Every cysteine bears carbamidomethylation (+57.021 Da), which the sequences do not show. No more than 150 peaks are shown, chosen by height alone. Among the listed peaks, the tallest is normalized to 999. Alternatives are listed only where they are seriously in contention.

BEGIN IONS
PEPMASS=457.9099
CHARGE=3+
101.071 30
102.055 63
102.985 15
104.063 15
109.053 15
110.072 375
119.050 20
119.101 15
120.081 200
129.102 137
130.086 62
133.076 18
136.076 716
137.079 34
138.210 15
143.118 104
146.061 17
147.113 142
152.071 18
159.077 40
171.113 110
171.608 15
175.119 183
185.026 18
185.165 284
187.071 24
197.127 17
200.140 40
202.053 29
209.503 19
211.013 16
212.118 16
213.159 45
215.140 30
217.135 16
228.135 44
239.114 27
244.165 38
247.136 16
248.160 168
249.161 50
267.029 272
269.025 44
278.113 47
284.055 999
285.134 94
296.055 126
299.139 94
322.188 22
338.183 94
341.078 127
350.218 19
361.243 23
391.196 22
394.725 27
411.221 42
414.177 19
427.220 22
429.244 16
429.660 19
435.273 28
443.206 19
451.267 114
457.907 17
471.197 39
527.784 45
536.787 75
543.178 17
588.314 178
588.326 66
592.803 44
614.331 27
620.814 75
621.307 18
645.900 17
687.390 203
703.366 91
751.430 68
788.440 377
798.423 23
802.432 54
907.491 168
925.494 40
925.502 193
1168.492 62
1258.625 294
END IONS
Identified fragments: 175.119 y1, 338.183 y2, 451.267 y3, 588.326 y4, 687.390 y5, 788.440 y6, 394.725 y6^2, 925.502 y7, 536.787 y8^2, 1258.625 y10, 171.113 b2, 907.491 y7-H2O, 527.784 y8-H2O^2, 620.814 y10-H2O^2, 621.307 y10-NH3^2, 143.118 a2, 457.907 prec^3, 159.077 internal GE-CO, 187.071 internal GE, 239.114 internal HT, 285.134 internal FH, 350.218 internal VHL, 414.177 internal EFH, 471.197 internal GEFH, 102.055 immonium E, 110.072 immonium H, 120.081 immonium F, 136.076 immonium Y, 137.079 immonium Y+i
Top candidate: LGEFHTVHLYR
Conf.: 0.99
Not ruled out: none found
Chemical formula: C64H94N18O16
Monoisotopic mass: 1370.7095 Da
Precursor error: -1.2 ppm
Explained intensity: 49%
Residues the ladder does not order: none

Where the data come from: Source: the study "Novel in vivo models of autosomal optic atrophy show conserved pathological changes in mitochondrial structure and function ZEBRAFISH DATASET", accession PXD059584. Organism(s): Danio rerio. Experimental condition: material: larval heads. Digestion: trypsin. Instrument of acquisition: Q Exactive. The peak lists were processed by MaxQuant, which moves fragments of known charge to their 1+ m/z.